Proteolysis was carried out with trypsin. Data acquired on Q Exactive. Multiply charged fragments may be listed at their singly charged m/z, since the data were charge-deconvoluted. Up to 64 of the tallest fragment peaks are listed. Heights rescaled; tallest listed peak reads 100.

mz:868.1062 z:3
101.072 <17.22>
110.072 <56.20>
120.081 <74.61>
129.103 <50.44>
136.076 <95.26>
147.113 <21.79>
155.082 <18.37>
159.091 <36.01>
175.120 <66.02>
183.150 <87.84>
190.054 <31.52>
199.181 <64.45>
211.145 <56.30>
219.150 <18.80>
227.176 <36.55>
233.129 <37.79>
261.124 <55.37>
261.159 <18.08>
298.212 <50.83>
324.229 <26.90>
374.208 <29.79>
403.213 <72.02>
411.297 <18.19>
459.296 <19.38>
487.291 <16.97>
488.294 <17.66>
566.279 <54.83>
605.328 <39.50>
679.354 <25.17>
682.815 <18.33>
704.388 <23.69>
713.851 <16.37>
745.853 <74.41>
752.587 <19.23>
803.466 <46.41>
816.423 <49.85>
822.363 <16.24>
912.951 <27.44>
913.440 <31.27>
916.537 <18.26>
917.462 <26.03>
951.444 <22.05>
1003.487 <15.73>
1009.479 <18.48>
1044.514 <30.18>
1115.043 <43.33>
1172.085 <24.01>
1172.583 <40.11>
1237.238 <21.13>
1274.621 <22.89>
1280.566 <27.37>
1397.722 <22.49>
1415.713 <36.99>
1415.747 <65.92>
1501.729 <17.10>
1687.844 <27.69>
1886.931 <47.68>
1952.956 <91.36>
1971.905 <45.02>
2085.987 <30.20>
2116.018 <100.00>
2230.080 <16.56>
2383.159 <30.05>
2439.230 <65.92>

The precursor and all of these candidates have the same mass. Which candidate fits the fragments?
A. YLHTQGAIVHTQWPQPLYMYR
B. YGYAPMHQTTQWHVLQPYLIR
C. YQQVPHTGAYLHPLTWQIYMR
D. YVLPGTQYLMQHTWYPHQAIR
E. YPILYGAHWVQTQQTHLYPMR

E

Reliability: 99%
Fragment matches: y17 at 2116.018; imm Y at 136.076; y16 at 1952.956; int PI-CO at 183.150; y3 at 403.213; y1 at 175.120; y20 at 2439.230; int IL-CO at 199.181; int PI at 211.145; imm H at 110.072; b2 at 261.124; y4 at 566.279; y6 at 816.423; y18++ at 1115.043; a2 at 233.129; int IL at 227.176; imm W at 159.091; b3 at 374.208; y13 at 1687.844; y14++ at 912.951; int PIL at 324.229; y7 at 917.462; y5 at 679.354; y10 at 1274.621; a4 at 459.296; imm Q at 101.072; y12 at 1501.729; b4 at 487.291